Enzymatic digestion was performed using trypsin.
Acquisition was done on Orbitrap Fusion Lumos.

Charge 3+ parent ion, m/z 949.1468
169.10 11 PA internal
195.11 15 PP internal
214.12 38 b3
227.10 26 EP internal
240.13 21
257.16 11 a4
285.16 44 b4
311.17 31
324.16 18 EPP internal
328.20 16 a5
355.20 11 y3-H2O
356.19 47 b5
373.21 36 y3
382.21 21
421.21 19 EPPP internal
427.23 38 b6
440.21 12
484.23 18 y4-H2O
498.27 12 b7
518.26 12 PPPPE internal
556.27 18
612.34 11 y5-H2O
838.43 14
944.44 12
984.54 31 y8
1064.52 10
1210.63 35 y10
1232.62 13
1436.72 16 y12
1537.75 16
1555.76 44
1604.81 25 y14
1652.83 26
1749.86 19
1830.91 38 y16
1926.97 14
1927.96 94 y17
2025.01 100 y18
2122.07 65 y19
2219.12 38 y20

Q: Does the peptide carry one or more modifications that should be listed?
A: Nope.

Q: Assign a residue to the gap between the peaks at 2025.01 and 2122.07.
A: With a residue mass of 97.05, proline (P) matches the gap of 97.06.

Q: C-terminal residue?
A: K, lysine.

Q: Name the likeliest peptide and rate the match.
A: AAAAAAAEPPPPPEPAPEPEPEKKEPEK - 0.99

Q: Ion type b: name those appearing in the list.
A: b3, b4, b5, b6 and b7.

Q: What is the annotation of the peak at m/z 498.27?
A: Ion: b7. m/z: 498.27. Corresponds to the first 7 residues (AAAAAAA), charge 1+.

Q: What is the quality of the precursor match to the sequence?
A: m/z (calc) = 949.1467; error = +0.1 ppm.

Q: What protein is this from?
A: Uncharacterized protein (g.15511, A0A1B6GPT9, Cuerna arida), residues 10 to 37.